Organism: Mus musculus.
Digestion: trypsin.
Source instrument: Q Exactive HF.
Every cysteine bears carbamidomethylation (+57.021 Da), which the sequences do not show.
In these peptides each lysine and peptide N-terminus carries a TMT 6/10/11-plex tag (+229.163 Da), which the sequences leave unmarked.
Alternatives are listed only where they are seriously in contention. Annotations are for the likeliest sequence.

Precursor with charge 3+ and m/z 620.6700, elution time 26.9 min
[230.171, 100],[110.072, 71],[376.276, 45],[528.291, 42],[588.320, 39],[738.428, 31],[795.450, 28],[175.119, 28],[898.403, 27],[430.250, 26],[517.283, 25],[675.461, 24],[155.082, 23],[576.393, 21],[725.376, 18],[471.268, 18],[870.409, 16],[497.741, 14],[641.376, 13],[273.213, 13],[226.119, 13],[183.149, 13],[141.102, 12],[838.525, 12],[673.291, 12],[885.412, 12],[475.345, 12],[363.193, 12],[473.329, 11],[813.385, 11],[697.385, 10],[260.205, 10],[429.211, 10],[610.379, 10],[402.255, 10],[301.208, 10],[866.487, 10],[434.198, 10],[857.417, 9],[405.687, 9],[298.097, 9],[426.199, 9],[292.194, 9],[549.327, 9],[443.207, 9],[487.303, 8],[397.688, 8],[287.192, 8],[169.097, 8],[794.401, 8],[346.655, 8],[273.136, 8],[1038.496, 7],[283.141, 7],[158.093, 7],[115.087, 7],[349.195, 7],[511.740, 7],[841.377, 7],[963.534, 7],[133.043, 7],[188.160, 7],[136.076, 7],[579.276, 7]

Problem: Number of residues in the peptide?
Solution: The peptide has 12 residues.

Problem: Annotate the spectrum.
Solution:
y1 376.276
y2 475.345
y3 576.393
y4 675.461
y5 838.525
b1 301.208
b3 517.283
b4 588.320
b5 725.376
b5^2 363.193
b6 885.412
b6^2 443.207
b7^2 511.740
a1 273.213
a5 697.385
a6 857.417
H immonium 110.072
C(cam) immonium 133.043
Y immonium 136.076
whole tag 230.171

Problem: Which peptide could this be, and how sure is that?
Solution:
1. ASEAHCHYVTVK 99%

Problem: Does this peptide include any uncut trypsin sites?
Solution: Zero missed sites.

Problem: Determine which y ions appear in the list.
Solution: y1, y2, y3, y4 and y5.

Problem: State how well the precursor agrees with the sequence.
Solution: The error is +6.2 ppm, given a calculated m/z of 620.6661.